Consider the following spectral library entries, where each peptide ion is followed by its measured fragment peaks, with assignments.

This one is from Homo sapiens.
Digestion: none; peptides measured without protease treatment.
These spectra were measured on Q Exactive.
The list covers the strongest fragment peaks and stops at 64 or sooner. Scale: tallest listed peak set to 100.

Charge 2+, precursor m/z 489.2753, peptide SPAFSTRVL
(120.079 4) (imm. F)
(132.102 1) (y(1))
(141.102 6) (internal PA-CO)
(157.097 26) (a(2))
(169.097 10) (internal PA)
(185.092 26) (b(2))
(191.118 5) (internal AF-CO)
(219.113 1) (internal AF)
(229.154 8)
(238.118 6) (b(3)-H2O)
(256.129 22) (b(3))
(316.165 2) (internal PAF)
(326.206 3)
(328.161 1)
(345.190 1) (internal STR)
(375.201 5) (a(4))
(387.271 2) (y(3))
(403.197 3) (b(4))
(436.754 2) (y(8)-H2O++)
(462.265 1)
(492.254 2) (internal FSTR)
(563.289 2)
(575.350 60) (y(5))
(591.326 1)
(609.334 2)
(651.393 5)
(660.345 2) (internal PAFSTR)
(662.362 1)
(680.374 2)
(704.407 2) (y(6)-H2O)
(718.432 1)
(719.437 5)
(722.417 100) (y(6))
(747.376 4) (b(7))
(747.437 5)
(749.433 1)
(759.422 3)
(775.446 3) (y(7)-H2O)
(776.430 1) (y(7)-NH3)
(793.457 95) (y(7))
(803.443 2)
(879.479 1)
(890.511 41) (y(8))
(912.592 2)
(960.548 2)
(977.520 7)
Match probability: 99%

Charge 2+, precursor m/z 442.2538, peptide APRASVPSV
(129.102 3)
(132.102 10)
(136.076 2)
(141.102 2) (a(2))
(157.097 6) (internal PS-CO)
(167.082 1) (internal PS-H2O)
(169.097 2) (b(2))
(171.149 2)
(185.092 13) (internal PS)
(203.139 2)
(205.118 5) (y(2))
(226.155 3)
(254.162 1) (internal PR)
(284.160 6) (y(3)-H2O)
(302.171 27) (y(3))
(325.198 1) (b(3))
(373.207 1)
(389.854 3)
(390.187 1)
(399.739 2)
(406.255 1)
(413.533 1)
(483.264 10) (b(5))
(536.331 2)
(552.323 5)
(554.341 60) (a(6))
(557.290 2)
(564.324 3) (b(6)-H2O)
(580.320 7)
(582.336 100) (b(6))
(597.346 2)
(608.352 2) (internal PRASVP)
(651.394 7) (a(7))
(661.379 2) (b(7)-H2O)
(667.356 3)
(679.392 8) (b(7))
(685.388 4)
(698.408 1)
(701.418 2)
(715.401 2) (y(7))
(738.425 10) (a(8))
(748.410 12) (b(8)-H2O)
(759.415 2)
(766.419 22) (b(8))
(784.441 1)
(795.460 1)
(812.459 3) (y(8))
(825.432 4)
(830.462 1)
(865.486 2)
(884.870 1)
(887.526 4)
(896.474 9)
(993.525 2)
(1021.591 6)
(1036.586 2)
(1050.583 11)
(1076.603 2)
(1093.621 6)
(1104.618 3)
(1121.620 21)
(1192.681 7)
(1248.736 1)
(1266.751 4)
Match probability: 99%

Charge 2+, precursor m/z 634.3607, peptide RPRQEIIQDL
(667.362 1) (b(5))
(763.419 2) (b(6)-NH3)
(876.505 2) (b(7)-NH3)
(893.528 1) (b(7))
(1021.583 3) (b(8))
(1039.602 1)
(1111.611 1) (y(9))
(1119.595 2) (b(9)-NH3)
(1136.615 21) (b(9))
(1154.626 16)
(1208.664 2)
(1249.687 6)
(1267.709 100) (p)
Match probability: 99%

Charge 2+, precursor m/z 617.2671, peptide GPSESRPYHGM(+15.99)
(127.085 2) (a(2))
(155.081 1) (b(2))
(166.053 5) (y(1))
(223.074 3) (y(2))
(237.090 2)
(360.133 2) (y(3))
(520.748 2)
(529.828 1)
(542.826 1)
(550.839 2)
(560.353 5)
(584.787 3)
(595.275 2)
(608.262 4) (p-H2O++)
(608.778 2)
(609.320 2)
(614.288 3) (b(6))
(620.250 2) (y(5))
(712.371 4)
(799.384 1) (y(7)-CH4SO)
(811.489 1)
(825.454 3)
(834.407 1)
(846.409 2) (a(8))
(863.384 3) (y(7))
(874.406 5) (b(8))
(882.473 2)
(924.569 14)
(928.422 1) (y(8)-CH4SO)
(983.465 8) (a(9))
(988.600 3)
(992.427 2) (y(8))
(997.509 10)
(1011.465 17) (b(9))
(1015.463 3) (y(9)-CH4SO)
(1050.505 2)
(1059.644 4)
(1068.480 10) (b(10))
(1068.529 3)
(1076.683 14)
(1079.461 4) (y(9))
(1080.448 2)
(1086.503 1)
(1101.673 20)
(1118.700 100)
(1125.565 3)
(1151.534 6)
(1169.529 30)
(1176.507 3) (y(10))
(1190.740 2)
(1214.740 5)
Match probability: 99%